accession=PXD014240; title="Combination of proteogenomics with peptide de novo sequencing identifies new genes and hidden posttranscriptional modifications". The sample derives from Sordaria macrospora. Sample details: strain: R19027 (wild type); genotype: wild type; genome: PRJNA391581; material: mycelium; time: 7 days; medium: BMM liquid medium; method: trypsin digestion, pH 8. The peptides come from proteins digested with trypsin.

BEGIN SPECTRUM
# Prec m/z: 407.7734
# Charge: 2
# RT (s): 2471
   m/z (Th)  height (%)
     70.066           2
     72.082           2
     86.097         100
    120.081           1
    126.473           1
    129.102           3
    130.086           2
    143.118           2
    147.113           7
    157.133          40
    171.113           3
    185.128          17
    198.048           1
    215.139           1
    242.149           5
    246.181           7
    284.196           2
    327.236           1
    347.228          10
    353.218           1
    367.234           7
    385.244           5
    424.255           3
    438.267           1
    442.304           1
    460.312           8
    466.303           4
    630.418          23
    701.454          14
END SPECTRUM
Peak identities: 147.11 is y1, 246.18 is y2, 347.23 is y3, 460.31 is y4, 630.42 is y6, 701.45 is y7, 185.13 is b2, 242.15 is b3, 129.10 is y1-H2O, 130.09 is y1-NH3, 442.30 is y4-H2O, 157.13 is a2, 143.12 is internal-GI-CO, 171.11 is internal-GI, 215.14 is internal-LT, 284.20 is internal-GIL, 385.24 is internal-GILT, 72.08 is V immonium, 86.10 is L/I immonium
Likeliest peptide: LAGILTVK (secure)
Modifications: none; Formula: C38H71N9O10; Calculated mass: 813.5324 Da; Mass error: -0.2 ppm; Explained intensity: 92%; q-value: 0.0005; Protein match: Aconitate hydratase, mitochondrial (SMACR_03518, A0A8S9A201); Position in protein: 255-262; Precursor neutral mass: 813.532 Da; Order not fixed by the main ion series: none